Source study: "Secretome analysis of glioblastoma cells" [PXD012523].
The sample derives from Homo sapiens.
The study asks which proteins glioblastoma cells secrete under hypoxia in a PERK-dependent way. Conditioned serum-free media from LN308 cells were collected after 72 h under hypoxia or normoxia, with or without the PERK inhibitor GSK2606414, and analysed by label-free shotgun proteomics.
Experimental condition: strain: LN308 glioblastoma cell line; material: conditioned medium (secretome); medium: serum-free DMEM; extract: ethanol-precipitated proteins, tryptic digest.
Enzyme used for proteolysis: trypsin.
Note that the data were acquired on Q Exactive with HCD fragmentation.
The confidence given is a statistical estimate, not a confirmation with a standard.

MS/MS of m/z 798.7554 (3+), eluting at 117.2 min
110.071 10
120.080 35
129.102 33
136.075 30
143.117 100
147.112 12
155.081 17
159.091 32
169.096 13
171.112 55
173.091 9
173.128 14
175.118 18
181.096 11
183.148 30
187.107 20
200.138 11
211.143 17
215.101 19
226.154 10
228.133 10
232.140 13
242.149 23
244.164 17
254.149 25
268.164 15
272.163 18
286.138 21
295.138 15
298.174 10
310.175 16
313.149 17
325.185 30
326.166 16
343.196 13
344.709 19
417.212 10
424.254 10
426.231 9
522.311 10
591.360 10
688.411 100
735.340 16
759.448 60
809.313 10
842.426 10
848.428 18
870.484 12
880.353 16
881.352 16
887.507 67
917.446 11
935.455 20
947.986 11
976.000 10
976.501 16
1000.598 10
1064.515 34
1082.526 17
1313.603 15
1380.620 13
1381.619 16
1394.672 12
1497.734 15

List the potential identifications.
(cam)-ITYYHLSFPTNIQAPAVVFR - 0.85; else anything else - 0.15

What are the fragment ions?
175.12 -> y1, 591.36 -> y5, 688.41 -> y6, 344.71 -> y6²⁺, 759.45 -> y7, 887.51 -> y8, 1000.60 -> y9, 171.11 -> b1, 272.16 -> b2, 735.34 -> b5, 848.43 -> b6, 935.46 -> b7, 1082.53 -> b8, 1394.67 -> b11, 870.48 -> y8-NH3, 254.15 -> b2-H2O, 417.21 -> b3-H2O, 917.45 -> b7-H2O, 1064.52 -> b8-H2O, 143.12 -> a1, 244.16 -> a2, 169.10 -> internal AP, 200.14 -> internal NI-CO, 228.13 -> internal NI, 242.15 -> internal IQ, 268.16 -> internal PAV, 295.14 -> internal PTN-H2O, 313.15 -> internal PTN, 426.23 -> internal PTNI, 110.07 -> imm H, 120.08 -> imm F, 136.08 -> imm Y

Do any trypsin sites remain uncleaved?
Missed cleavages: none.

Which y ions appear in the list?
y1, y5, y6, y7, y8 and y9.

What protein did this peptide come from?
Isoform C of Fibulin-1 (FBLN1, P23142-4), residues 586 to 605.